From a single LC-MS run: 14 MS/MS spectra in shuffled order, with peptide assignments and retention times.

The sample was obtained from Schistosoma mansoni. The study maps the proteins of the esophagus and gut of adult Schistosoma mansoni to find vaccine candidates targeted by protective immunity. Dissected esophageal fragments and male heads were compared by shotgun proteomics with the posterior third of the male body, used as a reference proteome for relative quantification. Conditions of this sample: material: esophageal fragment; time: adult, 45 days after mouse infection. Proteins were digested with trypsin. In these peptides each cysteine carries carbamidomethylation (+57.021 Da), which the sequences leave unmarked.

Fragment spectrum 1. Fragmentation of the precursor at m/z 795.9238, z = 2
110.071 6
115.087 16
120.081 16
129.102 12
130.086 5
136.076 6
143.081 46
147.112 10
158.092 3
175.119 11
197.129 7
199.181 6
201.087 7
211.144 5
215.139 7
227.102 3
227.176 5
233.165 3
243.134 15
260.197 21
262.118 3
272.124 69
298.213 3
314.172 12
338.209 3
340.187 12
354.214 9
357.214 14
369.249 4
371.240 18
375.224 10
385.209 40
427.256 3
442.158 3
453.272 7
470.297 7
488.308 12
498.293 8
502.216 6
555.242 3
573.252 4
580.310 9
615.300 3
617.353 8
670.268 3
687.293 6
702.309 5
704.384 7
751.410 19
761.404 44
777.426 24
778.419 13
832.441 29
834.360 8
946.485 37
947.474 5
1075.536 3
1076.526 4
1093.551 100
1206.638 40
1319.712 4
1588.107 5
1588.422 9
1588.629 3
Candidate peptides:
* AAELLFNAGSELDLK, 0.99
Identified fragments:
- y10, 1093.551
- b3, 272.124
- b2, 143.081
- y7, 761.404
- b4, 385.209
- y11, 1206.638
- y9, 946.485
- y8, 832.441
- y2, 260.197
- imm(F), 120.081
- a2, 115.087
- int EL, 243.134
- y3-H2O, 357.214
- y1-H2O, 129.102
- y4, 488.308
- int AEL, 314.172
- y1, 147.112
- y3, 375.224
- y5, 617.353
- b5, 498.293
- y6, 704.384
- int AE, 201.087
- y4-H2O, 470.297
- int EL-CO, 215.139
- int LL-CO, 199.181
- int LL, 227.176
- y1-NH3, 130.086
- y10-NH3, 1076.526
- y12, 1319.712
- y10-H2O, 1075.536
- int AELL, 427.256
- int FN, 262.118
RT (min): 64.1

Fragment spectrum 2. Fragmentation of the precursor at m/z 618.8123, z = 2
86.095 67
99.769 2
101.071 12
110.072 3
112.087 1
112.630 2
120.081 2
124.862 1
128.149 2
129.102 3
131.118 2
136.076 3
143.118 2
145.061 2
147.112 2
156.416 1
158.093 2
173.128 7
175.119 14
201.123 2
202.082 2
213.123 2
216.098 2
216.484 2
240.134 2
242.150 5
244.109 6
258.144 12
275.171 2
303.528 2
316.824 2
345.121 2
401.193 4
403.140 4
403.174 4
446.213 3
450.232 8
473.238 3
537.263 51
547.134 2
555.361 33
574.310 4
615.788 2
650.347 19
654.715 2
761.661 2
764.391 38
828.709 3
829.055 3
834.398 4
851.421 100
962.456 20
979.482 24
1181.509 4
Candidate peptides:
* SGLQSNISSSTR, 0.99
Identified fragments:
- y8, 851.421
- imm(L/I), 86.095
- y5, 537.263
- y7, 764.391
- y9, 979.482
- y9-NH3, 962.456
- y6, 650.347
- y1, 175.119
- b3, 258.144
- imm(Q), 101.071
- y4, 450.232
- int IS-CO, 173.128
- int LQ, 242.150
- y8-NH3, 834.398
- b5, 473.238
- y1-NH3, 158.093
- int SN, 202.082
- int QS, 216.098
- b2, 145.061
- int IS, 201.123
- b3-H2O, 240.134
- imm(R-NH3), 112.087
RT (min): 26.2

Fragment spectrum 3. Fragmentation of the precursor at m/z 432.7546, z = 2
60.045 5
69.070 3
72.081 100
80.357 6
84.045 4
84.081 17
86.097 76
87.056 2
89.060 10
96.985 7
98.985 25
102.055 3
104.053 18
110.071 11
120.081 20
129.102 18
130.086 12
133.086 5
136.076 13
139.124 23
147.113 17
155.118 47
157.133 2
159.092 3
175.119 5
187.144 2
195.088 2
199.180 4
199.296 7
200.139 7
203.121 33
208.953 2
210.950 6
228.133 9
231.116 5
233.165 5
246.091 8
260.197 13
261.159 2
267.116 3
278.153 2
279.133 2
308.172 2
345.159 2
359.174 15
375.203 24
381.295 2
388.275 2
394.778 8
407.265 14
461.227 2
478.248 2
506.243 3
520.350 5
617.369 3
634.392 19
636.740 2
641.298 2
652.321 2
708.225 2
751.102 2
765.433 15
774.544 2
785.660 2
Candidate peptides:
* VMNLFIK, 0.99
Identified fragments:
- imm(V), 72.081
- imm(L/I), 86.097
- a2, 203.121
- int NLF, 375.203
- imm(F), 120.081
- y5, 634.392
- y1-H2O, 129.102
- imm(M), 104.053
- y1, 147.113
- imm(K-NH3), 84.081
- int MNL, 359.174
- y6, 765.433
- y3, 407.265
- y2, 260.197
- y1-NH3, 130.086
- int NL, 228.133
- int MN, 246.091
- int NL-CO, 200.139
- y4, 520.350
- b2, 231.116
- int LF-CO, 233.165
- y5-NH3, 617.369
- int MNLF, 506.243
- imm(N), 87.056
- int LF, 261.159
- b3, 345.159
RT (min): 50.8

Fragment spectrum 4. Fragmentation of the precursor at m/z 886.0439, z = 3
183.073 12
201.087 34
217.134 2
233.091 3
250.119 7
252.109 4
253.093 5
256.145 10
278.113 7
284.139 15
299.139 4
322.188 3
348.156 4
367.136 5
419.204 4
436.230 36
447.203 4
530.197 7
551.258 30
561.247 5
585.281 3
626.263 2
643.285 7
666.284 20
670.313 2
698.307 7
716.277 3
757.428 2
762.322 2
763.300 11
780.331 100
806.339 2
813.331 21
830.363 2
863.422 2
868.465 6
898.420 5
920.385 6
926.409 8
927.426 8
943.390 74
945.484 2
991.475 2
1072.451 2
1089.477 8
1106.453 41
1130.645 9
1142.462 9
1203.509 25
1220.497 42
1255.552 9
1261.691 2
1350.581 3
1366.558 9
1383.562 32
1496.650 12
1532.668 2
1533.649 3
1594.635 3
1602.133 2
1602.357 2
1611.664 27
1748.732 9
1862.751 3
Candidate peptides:
* EAFPWYNHDLYNYYNDDNFR, 0.99
Identified fragments:
- y6, 780.331
- y7, 943.390
- y9, 1220.497
- y8, 1106.453
- y3, 436.230
- b2, 201.087
- y10, 1383.562
- y4, 551.258
- y12, 1611.664
- int PWYNHD, 813.331
- y5, 666.284
- int PW, 284.139
- y11, 1496.650
- y6-NH3, 763.300
- int PW-CO, 256.145
- b10-H2O, 1255.552
- y13, 1748.732
- b9-H2O, 1142.462
- int YN-CO, 250.119
- int PWYNH, 698.307
- int YNHD, 530.197
- int YN, 278.113
- int PWYN, 561.247
- int NHD, 367.136
- int HD, 253.093
- int NH, 252.109
- int PWY, 447.203
- y3-NH3, 419.204
- b3, 348.156
- y2, 322.188
- y12-NH3, 1594.635
- b12-NH3, 1533.649
- b12-H2O, 1532.668
- y6-H2O, 762.322
- y12^2, 806.339
RT (min): 65.5

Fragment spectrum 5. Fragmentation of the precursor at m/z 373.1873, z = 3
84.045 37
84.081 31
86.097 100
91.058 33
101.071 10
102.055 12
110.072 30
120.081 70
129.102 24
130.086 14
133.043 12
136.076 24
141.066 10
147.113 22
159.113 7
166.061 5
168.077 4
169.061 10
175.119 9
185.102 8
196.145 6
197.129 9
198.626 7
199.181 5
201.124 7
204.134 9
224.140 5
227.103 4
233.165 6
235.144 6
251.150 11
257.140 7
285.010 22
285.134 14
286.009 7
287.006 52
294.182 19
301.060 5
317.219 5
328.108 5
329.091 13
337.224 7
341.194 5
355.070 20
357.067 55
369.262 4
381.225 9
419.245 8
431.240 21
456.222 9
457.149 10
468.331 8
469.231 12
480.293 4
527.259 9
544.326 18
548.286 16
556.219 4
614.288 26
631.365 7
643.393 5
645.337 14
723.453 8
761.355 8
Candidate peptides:
* QGCEVLHFK, 0.99
Identified fragments:
- imm(L/I), 86.097
- imm(F), 120.081
- imm(E-H2O), 84.045
- imm(K-NH3), 84.081
- imm(H), 110.072
- y1-H2O, 129.102
- y1, 147.113
- y3, 431.240
- y2, 294.182
- y4, 544.326
- y1-NH3, 130.086
- b3-NH3, 329.091
- imm(C(cam)), 133.043
- imm(E), 102.055
- b4-H2O, 457.149
- b2-NH3, 169.061
- a1, 101.071
- b3-H2O, 328.108
- y5, 643.393
- b5-H2O, 556.219
- b2-H2O, 168.077
RT (min): 32.1

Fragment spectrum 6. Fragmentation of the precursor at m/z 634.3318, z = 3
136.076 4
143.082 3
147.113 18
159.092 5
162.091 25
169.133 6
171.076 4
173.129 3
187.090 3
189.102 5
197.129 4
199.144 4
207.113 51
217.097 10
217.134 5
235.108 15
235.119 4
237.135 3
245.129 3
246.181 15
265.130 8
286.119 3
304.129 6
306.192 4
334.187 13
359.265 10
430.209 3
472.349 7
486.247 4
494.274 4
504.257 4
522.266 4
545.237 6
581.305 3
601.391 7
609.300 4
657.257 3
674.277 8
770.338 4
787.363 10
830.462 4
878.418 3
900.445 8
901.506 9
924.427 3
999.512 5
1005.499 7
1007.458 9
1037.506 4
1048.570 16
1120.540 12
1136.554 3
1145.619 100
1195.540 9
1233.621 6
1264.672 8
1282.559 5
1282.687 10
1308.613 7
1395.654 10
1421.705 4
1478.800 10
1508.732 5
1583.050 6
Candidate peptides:
* FSSTPVHPFANDEILVK, 0.99
Identified fragments:
- y10, 1145.619
- a2, 207.113
- y1, 147.113
- y9, 1048.570
- y2, 246.181
- b2, 235.108
- int PVH, 334.187
- y11, 1282.687
- b2-H2O, 217.097
- y3, 359.265
- y13, 1478.800
- y8, 901.506
- y11-H2O, 1264.672
- int PFANDE, 674.277
- y5, 601.391
- y4, 472.349
- int PFAND, 545.237
- int PV-CO, 169.133
- b3-H2O, 304.129
- int PF-CO, 217.134
- int HP, 235.119
- int PV, 197.129
- y7, 830.462
- int VH, 237.135
- int PF, 245.129
- int PFAN, 430.209
RT (min): 51.1

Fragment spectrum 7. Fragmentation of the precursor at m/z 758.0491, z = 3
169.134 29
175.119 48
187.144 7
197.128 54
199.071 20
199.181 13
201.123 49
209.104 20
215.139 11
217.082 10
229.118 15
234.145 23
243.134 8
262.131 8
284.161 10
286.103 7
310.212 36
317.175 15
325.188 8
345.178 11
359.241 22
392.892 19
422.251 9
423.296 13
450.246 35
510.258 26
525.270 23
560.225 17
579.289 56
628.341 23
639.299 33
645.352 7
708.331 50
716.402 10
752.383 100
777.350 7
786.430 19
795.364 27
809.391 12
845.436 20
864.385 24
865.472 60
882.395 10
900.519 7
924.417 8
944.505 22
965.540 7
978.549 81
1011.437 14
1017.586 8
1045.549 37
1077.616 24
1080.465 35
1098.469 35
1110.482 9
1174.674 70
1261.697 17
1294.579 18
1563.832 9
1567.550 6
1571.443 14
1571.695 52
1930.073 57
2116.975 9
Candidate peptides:
* HAAGIEESSESPVLIIEFESK, 0.99
Identified fragments:
- y6, 752.383
- y8, 978.549
- y10, 1174.674
- y7, 865.472
- b6, 579.289
- int PV, 197.128
- b7, 708.331
- int PVL, 310.212
- b11-H2O, 1080.465
- b11, 1098.469
- b5, 450.246
- y5, 639.299
- int PV-CO, 169.134
- b8, 795.364
- y4, 510.258
- b9-H2O, 864.385
- y9, 1077.616
- y2, 234.145
- b2, 209.104
- int ES-H2O, 199.071
- y11, 1261.697
- b10, 1011.437
- int PVLI, 423.296
- y3-H2O, 345.178
- b9, 882.395
- int ES, 217.082
- int SPV, 284.161
- a5, 422.251
- b3-H2O, 262.131
- int IE, 243.134
- b8-H2O, 777.350
Probably co-isolated: LTQPLRPPNPLTVEEIDALR (3+, m/z 758.09): y1 175.119, b2 215.139, y3 359.241, y7 845.436, y8 944.505, b9 1017.586, y9 1045.549, y14 1563.832, y17 1930.073
RT (min): 59.9

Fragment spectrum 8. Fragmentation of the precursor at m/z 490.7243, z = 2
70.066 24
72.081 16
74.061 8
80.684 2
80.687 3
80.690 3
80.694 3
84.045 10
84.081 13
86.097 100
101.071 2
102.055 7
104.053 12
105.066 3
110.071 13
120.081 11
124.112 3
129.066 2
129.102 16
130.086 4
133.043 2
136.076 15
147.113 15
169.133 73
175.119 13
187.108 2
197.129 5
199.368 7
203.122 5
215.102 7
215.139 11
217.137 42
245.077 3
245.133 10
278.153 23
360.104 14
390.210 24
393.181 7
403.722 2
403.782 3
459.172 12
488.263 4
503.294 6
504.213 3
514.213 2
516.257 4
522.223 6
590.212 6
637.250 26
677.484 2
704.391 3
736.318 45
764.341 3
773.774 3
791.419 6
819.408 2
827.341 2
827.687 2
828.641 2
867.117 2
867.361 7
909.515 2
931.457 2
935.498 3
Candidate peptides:
* LMVDEDMK, 0.99
Identified fragments:
- imm(L/I), 86.097
- y6, 736.318
- a2, 217.137
- y5, 637.250
- y2, 278.153
- y1-H2O, 129.102
- imm(V), 72.081
- y1, 147.113
- int DED, 360.104
- imm(K-NH3), 84.081
- int VDED, 459.172
- imm(M), 104.053
- imm(E-H2O), 84.045
- b2, 245.133
- y3, 393.181
- int VD, 215.102
- imm(E), 102.055
- y7, 867.361
- y4, 522.223
- y1-NH3, 130.086
- y4-H2O, 504.213
- int DE, 245.077
- int VD-CO, 187.108
RT (min): 34.9

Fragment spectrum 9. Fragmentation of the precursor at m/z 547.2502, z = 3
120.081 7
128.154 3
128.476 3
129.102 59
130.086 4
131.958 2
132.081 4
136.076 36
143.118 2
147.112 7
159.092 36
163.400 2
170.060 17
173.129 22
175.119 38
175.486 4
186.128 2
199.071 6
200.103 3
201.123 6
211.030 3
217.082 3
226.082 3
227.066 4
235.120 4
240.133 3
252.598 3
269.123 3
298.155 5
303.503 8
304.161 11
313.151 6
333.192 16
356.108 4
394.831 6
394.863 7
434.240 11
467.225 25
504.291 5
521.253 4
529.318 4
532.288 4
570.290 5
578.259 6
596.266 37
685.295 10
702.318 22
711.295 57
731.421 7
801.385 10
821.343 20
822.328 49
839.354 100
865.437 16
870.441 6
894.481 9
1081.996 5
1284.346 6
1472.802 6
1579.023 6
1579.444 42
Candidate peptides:
* WKESNGVQDEYER, 0.99
Identified fragments:
- y6, 839.354
- y5, 711.295
- y6-NH3, 822.328
- y1, 175.119
- y4, 596.266
- imm(Y), 136.076
- imm(W), 159.092
- y3, 467.225
- b6, 702.318
- y6-H2O, 821.343
- y2, 304.161
- b7, 801.385
- b6-NH3, 685.295
- y4-H2O, 578.259
- int ES-H2O, 199.071
- b2-NH3, 298.155
- int ES, 217.082
RT (min): 28.5

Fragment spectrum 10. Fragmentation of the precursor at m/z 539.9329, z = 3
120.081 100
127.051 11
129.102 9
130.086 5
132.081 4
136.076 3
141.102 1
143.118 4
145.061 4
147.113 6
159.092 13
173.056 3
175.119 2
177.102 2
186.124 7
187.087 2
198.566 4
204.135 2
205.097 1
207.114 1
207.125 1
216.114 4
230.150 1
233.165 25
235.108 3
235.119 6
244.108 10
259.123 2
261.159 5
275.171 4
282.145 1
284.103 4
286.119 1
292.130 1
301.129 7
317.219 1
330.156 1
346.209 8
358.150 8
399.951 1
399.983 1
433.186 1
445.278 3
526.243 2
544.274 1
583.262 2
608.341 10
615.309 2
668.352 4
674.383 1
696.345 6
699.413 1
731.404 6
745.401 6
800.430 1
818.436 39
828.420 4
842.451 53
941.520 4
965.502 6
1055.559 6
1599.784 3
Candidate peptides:
* GDFGWNVPHYQGIK, 0.98
Identified fragments:
- imm(F), 120.081
- y7, 842.451
- imm(W), 159.092
- y5, 608.341
- int GW, 244.108
- y1-H2O, 129.102
- int GWN, 358.150
- int WN, 301.129
- y6, 745.401
- y9, 1055.559
- y1, 147.113
- int PHYQGI, 696.345
- int PH, 235.119
- y1-NH3, 130.086
- a2, 145.061
- int GW-CO, 216.114
- y8, 941.520
- imm(Y), 136.076
- b2, 173.056
- y4, 445.278
- int PHYQG, 583.262
- int FG-CO, 177.102
- int PHYQ, 526.243
- y3, 317.219
- int FG, 205.097
- int PH-CO, 207.125
- a3, 292.130
RT (min): 50.8

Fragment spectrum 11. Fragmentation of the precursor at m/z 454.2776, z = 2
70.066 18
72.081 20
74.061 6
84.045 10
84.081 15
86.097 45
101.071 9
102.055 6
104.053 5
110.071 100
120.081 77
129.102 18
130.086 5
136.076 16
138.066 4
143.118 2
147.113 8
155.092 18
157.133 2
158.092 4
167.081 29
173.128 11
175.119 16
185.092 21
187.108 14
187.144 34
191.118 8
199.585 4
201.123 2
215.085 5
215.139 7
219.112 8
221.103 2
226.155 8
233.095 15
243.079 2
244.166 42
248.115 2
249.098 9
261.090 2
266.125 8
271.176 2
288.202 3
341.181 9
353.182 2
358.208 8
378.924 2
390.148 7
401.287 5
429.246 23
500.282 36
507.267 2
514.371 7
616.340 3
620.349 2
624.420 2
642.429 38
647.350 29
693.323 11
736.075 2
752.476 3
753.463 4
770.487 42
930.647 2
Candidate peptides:
* HQQLLLR, 0.99
Identified fragments:
- imm(H), 110.071
- imm(L/I), 86.097
- y6, 770.487
- y5, 642.429
- y1, 175.119
- imm(Q-NH3), 84.045
- imm(Q), 101.071
- b2-NH3, 249.098
- b2, 266.125
- y4, 514.371
- y3, 401.287
- y1-NH3, 158.092
- y6-NH3, 753.463
- y2, 288.202
- y2-NH3, 271.176
- b5, 620.349
- b2-H2O, 248.115
- b4, 507.267
RT (min): 29.2

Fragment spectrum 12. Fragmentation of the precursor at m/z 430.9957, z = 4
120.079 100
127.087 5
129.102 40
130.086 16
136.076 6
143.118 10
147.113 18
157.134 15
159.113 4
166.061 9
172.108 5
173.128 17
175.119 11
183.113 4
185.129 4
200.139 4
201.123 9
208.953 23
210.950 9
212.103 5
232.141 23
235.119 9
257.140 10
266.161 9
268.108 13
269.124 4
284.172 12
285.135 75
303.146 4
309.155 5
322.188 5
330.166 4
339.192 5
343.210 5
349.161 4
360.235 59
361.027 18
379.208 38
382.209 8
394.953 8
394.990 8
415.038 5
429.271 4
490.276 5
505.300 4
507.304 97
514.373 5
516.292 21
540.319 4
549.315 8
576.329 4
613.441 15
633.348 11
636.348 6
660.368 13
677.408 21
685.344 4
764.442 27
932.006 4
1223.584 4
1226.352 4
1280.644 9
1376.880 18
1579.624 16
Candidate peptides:
* GGPHKVGPNLSGLFGRK, 0.99
Identified fragments:
- imm(F), 120.079
- y4, 507.304
- y3, 360.235
- y1-H2O, 129.102
- y7, 764.442
- y6, 677.408
- y1, 147.113
- y1-NH3, 130.086
- b7, 633.348
- int GPNL, 382.209
- y4-NH3, 490.276
- y3-NH3, 343.210
- y3-NH3^2, 172.108
- b3, 212.103
- b4, 349.161
- int GPN, 269.124
- b6, 576.329
RT (min): 41.7

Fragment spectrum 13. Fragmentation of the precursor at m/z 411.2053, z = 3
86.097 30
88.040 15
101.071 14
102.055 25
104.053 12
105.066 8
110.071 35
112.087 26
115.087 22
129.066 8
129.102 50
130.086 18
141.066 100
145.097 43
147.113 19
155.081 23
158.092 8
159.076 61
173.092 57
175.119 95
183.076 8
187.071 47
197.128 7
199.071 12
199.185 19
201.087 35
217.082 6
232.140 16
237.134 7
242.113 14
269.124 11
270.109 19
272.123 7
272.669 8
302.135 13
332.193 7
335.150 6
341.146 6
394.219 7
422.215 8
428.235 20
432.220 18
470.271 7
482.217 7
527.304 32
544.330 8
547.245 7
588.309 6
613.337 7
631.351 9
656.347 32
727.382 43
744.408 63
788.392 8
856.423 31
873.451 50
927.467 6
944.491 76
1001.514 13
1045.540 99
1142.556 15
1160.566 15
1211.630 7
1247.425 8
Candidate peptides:
* ADTAEAEVNRR, 0.99
Identified fragments:
- y9, 1045.540
- y1, 175.119
- y8, 944.491
- y6, 744.408
- a2, 159.076
- int TA, 173.092
- y7, 873.451
- b2, 187.071
- y6-NH3, 727.382
- int TA-CO, 145.097
- int AE, 201.087
- y4-NH3, 527.304
- y5-NH3, 656.347
- y7-NH3, 856.423
- imm(R-NH3), 112.087
- imm(E), 102.055
- int TA-H2O, 155.081
- y3-NH3, 428.235
- b3-H2O, 270.109
- imm(D), 88.040
- y10-H2O, 1142.556
- y10, 1160.566
- int TAE, 302.135
- int DT-H2O, 199.071
- y1-NH3, 158.092
- y4^2, 272.669
- y4, 544.330
- int AE-H2O, 183.076
- int AEA, 272.123
- y8-NH3, 927.467
- b4-H2O, 341.146
- int DT, 217.082
RT (min): 17.6

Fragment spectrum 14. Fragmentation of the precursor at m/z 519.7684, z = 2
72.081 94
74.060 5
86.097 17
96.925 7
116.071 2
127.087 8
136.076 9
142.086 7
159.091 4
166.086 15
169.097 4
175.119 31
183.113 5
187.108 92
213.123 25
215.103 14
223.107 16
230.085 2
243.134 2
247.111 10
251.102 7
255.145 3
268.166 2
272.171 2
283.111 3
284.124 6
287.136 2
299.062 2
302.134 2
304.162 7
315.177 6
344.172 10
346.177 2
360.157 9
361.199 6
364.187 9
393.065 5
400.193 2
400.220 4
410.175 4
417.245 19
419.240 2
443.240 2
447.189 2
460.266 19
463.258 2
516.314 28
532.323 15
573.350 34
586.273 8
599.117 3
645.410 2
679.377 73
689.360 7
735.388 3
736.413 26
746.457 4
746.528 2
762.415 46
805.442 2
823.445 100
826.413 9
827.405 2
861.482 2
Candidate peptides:
* [+42.0106]-AVM[+15.9949]YVLER, 0.99
Identified fragments:
- imm(V), 72.081
- y5, 679.377
- y6-CH4SO, 762.415
- y1, 175.119
- y4, 516.314
- b2, 213.123
- y3, 417.245
- imm(L/I), 86.097
- b3, 360.157
- y6, 826.413
- imm(Y), 136.076
- y2, 304.162
- int VM[+15.9949]Y, 410.175
- y3-NH3, 400.220
- y7-CH4SO, 861.482
- y2-NH3, 287.136
Probably co-isolated: AGRDWPETILFPR (3+, m/z 519.94): y2 272.171, b4 400.193, y3 419.240, y4 532.323, b5 586.273, y5 645.410, y6 746.457
RT (min): 59.7